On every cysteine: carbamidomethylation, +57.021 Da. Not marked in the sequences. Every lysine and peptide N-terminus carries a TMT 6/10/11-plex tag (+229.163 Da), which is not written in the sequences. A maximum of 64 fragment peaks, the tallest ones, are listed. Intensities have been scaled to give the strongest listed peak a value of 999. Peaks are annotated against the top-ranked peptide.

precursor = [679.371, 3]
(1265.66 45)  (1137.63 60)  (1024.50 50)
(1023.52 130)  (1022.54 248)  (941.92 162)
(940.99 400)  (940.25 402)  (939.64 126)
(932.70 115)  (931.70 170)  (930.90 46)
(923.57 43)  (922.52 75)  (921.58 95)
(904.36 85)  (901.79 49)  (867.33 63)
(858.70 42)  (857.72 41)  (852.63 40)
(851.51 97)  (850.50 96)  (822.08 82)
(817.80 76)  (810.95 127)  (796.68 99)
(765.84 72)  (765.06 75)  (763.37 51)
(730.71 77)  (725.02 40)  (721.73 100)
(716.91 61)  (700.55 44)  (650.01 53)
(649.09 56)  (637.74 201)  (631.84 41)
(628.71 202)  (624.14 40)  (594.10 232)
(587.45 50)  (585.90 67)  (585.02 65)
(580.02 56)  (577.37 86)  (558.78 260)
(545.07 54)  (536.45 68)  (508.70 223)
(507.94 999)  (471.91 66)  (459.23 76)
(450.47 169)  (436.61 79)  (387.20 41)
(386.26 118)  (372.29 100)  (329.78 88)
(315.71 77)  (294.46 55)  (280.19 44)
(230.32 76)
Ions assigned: 294.46: b1++; 329.78: b2++; 386.26: b3++; 450.47: b4++; 507.94: b5++; 558.78: b6++; 577.37: y4+; 587.45: b1+; 594.10: b7++; 628.71: b8-H2O++; 637.74: b8++; 721.73: b9-H2O++; 730.71: b9++; 763.37: y5+; 850.50: y6+; 867.33: b11++; 921.58: y7+; 931.70: b12++; 1022.54: y8+; 1023.52: y8+ iso1; 1137.63: y9+; 1265.66: y10+
Ranking: {"KALQDTASWCLER": "high"}
Share of listed intensity explained: 49%; Backbone bonds with an ion: 11 of 12; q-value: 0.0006

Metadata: The sample was sourced from Pelagomonas calceolata. Recorded for this sample: strain: CCMP1756; material: cells; medium: Aquil synthetic seawater; mixed conditions: iron replete, deplete and resupply at high and low light, day and night, plus pooled reference; fraction: 4. The peptides result from digestion with trypsin. The spectra come from LTQ Orbitrap Velos, and fragmentation was by CID. Fragment tolerance: 0.5 m/z.